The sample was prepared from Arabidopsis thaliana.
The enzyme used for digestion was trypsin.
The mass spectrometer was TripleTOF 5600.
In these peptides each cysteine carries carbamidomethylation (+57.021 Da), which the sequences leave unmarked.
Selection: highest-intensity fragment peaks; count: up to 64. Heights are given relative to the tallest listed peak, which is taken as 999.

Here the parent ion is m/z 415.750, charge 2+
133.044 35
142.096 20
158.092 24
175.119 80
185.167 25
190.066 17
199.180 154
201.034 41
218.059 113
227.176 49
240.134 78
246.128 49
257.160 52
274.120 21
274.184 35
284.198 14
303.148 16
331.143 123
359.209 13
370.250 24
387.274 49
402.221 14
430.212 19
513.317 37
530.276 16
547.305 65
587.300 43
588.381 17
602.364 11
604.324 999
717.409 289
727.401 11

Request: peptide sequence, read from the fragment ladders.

Precursor m/z = 415.750, charge = 2+, neutral mass = 829.485 Da.

y series, read from the C-terminus, beginning at water plus a proton (19.018):
y1 175.119: +156.101 = R
y2 274.184: +99.065 = V
y3 387.274: +113.090 = L/I
y4 547.305: +160.031 = C(+57.02)
y5 604.324: +57.019 = G
y6 717.409: +113.085 = L/I
MH+ minus the last y ion: 113.08 = L/I

b ladder, starting at 1.007 for a proton, read from the N-terminus:
b2 227.176: +226.169 = a mass that would fit L/I + L/I
b3 284.198: +57.022 = G

LLGCLVR, calculated mass 829.484 Da, is the peptide that was matched. The mass differences alone cannot distinguish L from I.

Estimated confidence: 0.99
Labelled peaks: [(133.04, "Imm-C(cam)"), (158.09, "y1-NH3"), (175.12, "y1"), (190.07, "int(GC-CO)"), (199.18, "a2"), (218.06, "int(GC)"), (227.18, "b2"), (257.16, "y2-NH3"), (274.18, "y2"), (284.20, "b3"), (331.14, "int(LGC)"), (359.21, "y6²⁺"), (370.25, "y3-NH3"), (387.27, "y3"), (430.21, "int(GCLV)"), (530.28, "y4-NH3"), (547.31, "y4"), (587.30, "y5-NH3"), (604.32, "y5"), (717.41, "y6")]